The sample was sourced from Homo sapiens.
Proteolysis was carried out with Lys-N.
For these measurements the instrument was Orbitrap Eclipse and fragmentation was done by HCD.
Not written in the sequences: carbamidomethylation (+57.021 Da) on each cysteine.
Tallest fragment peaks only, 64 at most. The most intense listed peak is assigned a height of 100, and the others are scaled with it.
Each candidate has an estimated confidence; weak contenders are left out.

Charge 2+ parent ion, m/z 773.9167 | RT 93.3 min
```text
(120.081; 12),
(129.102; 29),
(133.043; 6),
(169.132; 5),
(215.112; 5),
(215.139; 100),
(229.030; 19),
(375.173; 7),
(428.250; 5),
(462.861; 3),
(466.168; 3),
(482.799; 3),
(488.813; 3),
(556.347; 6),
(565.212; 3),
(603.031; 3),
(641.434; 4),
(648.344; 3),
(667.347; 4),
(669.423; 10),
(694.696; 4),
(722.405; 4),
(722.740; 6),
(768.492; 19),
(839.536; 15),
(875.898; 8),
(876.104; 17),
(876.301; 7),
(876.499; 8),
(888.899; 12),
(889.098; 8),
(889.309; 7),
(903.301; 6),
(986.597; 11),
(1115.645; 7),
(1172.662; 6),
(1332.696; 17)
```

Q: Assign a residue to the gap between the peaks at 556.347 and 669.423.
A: For a gap of 113.076, the match is leucine or isoleucine (L/I), with residue mass 113.084.

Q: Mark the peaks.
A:
- y2, 215.139
- y3, 375.173
- b6, 556.347
- b7, 669.423
- b8, 768.492
- b9, 839.536
- b10, 986.597
- b11, 1115.645
- b12, 1172.662
- b13, 1332.696
- a7, 641.434
- immonium F, 120.081
- immonium C(cam), 133.043

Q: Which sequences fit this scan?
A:
  KLGGSLIVAFEGCPV: 0.99

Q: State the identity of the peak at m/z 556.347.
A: At m/z 556.347 the ion is b6, which denotes the first 6 residues (KLGGSL), charge 1+.

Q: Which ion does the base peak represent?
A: The signal at m/z 215.139 is annotated y2: the last 2 residues (PV), charge 1+.

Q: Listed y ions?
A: y2 and y3.